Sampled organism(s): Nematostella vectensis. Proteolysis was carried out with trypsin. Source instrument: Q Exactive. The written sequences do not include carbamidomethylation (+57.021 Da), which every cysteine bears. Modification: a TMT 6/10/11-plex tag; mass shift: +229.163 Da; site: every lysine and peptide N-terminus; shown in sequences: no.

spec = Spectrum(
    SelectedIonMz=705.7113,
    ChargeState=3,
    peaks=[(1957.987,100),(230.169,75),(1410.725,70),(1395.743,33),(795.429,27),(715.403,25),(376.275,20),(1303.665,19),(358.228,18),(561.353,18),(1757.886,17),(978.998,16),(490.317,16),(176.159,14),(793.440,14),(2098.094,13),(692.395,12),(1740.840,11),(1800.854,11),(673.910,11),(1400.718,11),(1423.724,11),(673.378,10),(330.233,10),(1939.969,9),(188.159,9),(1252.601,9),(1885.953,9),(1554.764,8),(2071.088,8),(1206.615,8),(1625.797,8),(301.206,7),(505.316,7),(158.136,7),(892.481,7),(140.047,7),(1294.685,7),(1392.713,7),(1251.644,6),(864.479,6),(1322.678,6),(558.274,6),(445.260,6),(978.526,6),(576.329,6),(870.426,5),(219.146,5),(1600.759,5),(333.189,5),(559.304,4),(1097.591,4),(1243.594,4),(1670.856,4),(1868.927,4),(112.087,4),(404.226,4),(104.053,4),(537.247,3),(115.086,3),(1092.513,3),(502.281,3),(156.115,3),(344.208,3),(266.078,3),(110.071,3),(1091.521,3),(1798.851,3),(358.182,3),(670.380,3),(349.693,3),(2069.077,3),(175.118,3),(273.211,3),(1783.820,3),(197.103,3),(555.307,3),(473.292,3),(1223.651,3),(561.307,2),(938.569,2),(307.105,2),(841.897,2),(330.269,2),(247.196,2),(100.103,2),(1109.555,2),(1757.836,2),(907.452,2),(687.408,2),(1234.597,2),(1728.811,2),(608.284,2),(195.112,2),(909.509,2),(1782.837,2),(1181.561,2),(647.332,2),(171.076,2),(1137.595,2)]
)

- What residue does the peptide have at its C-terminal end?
  Residue: lysine (K).

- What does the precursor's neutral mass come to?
  Taking the proton mass 1.00728 off the m/z and then multiplying by 3 gives 2114.112 Da.

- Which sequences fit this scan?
  1. QSGGRPPPMNATMANK: very high, 99%

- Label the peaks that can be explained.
  376.275 is y1 +K | 490.317 is y2 +N | 561.353 is y3 +A | 692.395 is y4 +M | 793.440 is y5 +T | 864.479 is y6 +A | 978.526 is y7 +N | 1109.555 is y8 +M | 1206.615 is y9 +P | 1303.665 is y10 +P | 1400.718 is y11 +P | 1670.856 is y14 +GGR | 1757.886 is y15 +S | 358.228 is b1 +Q | 445.260 is b2 +S | 502.281 is b3 +G | 559.304 is b4 +G | 715.403 is b5 +R | 909.509 is b7 +PP | 1137.595 is b9 +PM | 1251.644 is b10 +N | 1322.678 is b11 +A | 1423.724 is b12 +T | 1554.764 is b13 +M | 1625.797 is b14 +A | 870.426 is b15^2 +N | 473.292 is y2-17 | 349.693 is b5-17^2 | 795.429 is b6-17 | 892.481 is b7-17 | 330.233 is a1 | 687.408 is a5 | 1223.651 is a10 | 1294.685 is a11 | 358.182 is int SGGR | 537.247 is int PPPMN | 608.284 is int PPPMNA | 104.053 is imm. M | 112.087 is imm. R-17 | 230.169 is whole tag

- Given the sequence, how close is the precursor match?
  Using the theoretical m/z of 705.7116, one obtains an error of -0.5 ppm.